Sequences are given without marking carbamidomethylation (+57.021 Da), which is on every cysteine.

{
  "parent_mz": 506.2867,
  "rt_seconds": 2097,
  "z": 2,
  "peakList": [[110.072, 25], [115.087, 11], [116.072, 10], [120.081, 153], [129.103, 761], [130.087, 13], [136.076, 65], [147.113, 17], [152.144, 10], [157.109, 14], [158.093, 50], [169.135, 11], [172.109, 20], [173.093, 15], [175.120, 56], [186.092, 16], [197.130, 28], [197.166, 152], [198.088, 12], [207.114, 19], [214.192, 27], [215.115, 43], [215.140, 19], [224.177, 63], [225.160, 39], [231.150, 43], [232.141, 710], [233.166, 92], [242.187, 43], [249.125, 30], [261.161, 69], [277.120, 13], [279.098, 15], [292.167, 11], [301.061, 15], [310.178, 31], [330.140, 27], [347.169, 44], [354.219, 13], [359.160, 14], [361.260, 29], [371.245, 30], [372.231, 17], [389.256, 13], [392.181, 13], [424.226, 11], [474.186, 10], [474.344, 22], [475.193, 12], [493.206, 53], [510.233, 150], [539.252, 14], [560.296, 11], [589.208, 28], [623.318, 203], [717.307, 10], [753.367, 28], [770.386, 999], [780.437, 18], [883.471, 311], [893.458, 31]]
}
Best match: KIFIYDGR
Probability: 99%
Elemental formula: C48H74N12O12
Monoisotopic mass: 1010.5549 Da
Precursor error: +3.9 ppm
Explained intensity: 70%
Protein match: Peptidylprolyl isomerase domain and WD repeat-containing protein 1 (PPWD1, Q96BP3)
Protein positions: 202-209
Neutral mass: 1010.559 Da
Order taken from the database: none
Peak labels: y6 (770.386), y2 (232.141), y7 (883.471), y5 (623.318), immonium F (120.081), y4 (510.233), int. IF-CO (233.166), int. IF (261.161), immonium Y (136.076), b2-H2O (224.177), y1 (175.120), y4-NH3 (493.206), y1-NH3 (158.093), y3 (347.169), y2-NH3 (215.115), b2 (242.187), b2-NH3 (225.160), b3-H2O (371.245), a3 (361.260), y6-NH3 (753.367), a2 (214.192), y3-NH3 (330.140), b6 (780.437), b3-NH3 (372.231), int. YD (279.098), int. FIYD (539.252), y1-H2O (157.109), int. IYD (392.181), b3 (389.256), int. FIY (424.226)

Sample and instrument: The biological source of the sample is Homo sapiens. The data were collected using HCD fragmentation.